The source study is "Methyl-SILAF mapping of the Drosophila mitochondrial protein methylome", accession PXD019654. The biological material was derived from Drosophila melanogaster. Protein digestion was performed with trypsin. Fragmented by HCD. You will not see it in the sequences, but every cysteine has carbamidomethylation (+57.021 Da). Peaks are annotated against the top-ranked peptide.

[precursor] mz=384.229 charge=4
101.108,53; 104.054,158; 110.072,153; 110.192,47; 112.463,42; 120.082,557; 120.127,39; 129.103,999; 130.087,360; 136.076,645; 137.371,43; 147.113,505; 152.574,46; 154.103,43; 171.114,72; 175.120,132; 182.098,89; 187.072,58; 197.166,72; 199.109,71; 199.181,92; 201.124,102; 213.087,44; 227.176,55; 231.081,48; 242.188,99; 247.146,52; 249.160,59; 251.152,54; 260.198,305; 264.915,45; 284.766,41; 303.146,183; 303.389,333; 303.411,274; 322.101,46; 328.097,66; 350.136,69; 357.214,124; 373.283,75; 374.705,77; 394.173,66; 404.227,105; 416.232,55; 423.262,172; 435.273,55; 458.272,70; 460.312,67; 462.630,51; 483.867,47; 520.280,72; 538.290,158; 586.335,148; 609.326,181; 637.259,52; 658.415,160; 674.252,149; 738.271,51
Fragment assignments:
mz,ion
147.113,y1 +K
260.198,y2 +L
373.283,y3 +L
460.312,y4 +S
658.415,y6 +PT
242.188,b2 +KI
357.214,b3 +D
520.280,b4 +Y
129.103,y1-H2O
130.087,y1-NH3
101.108,a1
136.076,Imm-Y
Plausible peptides:
- KIDYDIKPTSLLK: secure, 99%
PTMs: none
Elemental formula: C71H120N16O21
Calculated mass: 1532.8814 Da
Explained intensity: 43%
Bond coverage: 8 of 12
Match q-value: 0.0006
Organism: Drosophila melanogaster